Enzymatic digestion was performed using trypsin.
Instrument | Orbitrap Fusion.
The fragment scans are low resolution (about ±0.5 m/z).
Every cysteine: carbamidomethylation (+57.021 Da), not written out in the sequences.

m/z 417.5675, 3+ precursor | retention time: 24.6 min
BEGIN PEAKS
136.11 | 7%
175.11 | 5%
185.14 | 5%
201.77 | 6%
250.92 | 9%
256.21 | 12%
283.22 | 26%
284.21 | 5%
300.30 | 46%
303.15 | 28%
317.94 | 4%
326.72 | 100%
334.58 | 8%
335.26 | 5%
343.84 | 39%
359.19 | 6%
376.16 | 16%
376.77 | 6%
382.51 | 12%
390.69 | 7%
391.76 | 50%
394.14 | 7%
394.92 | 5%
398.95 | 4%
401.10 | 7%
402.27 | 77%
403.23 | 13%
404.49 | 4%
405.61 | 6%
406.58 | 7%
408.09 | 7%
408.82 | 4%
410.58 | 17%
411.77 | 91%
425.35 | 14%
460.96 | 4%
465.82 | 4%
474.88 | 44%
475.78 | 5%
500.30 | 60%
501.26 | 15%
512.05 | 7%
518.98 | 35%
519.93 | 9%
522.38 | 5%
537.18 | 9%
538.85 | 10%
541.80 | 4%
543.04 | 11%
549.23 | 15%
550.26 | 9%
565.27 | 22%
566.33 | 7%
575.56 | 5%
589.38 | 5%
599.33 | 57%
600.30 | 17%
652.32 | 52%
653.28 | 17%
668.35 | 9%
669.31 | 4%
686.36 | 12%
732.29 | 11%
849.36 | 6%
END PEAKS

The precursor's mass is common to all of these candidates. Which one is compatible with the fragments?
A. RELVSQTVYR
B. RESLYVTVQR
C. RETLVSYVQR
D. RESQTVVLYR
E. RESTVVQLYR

C

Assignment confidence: very strong, 99%
Peaks accounted for:
175.11 y(1)
303.15 y(2)
402.27 y(3)
565.27 y(4)
283.22 y(4)(2+)
652.32 y(5)
326.72 y(5)(2+)
376.16 y(6)(2+)
500.30 b(4)
250.92 b(4)(2+)
599.33 b(5)
300.30 b(5)(2+)
686.36 b(6)
343.84 b(6)(2+)
849.36 b(7)
425.35 b(7)(2+)
474.88 b(8)(2+)
668.35 b(6)-H2O
359.19 a(3)
538.85 b(9)(2+) or y(9)-H2O(2+)
411.77 p-H2O(3+)
136.11 imm Y
403.23 y(3)+i
501.26 b(4)+i
566.33 y(4)+i
600.30 b(5)+i
653.28 y(5)+i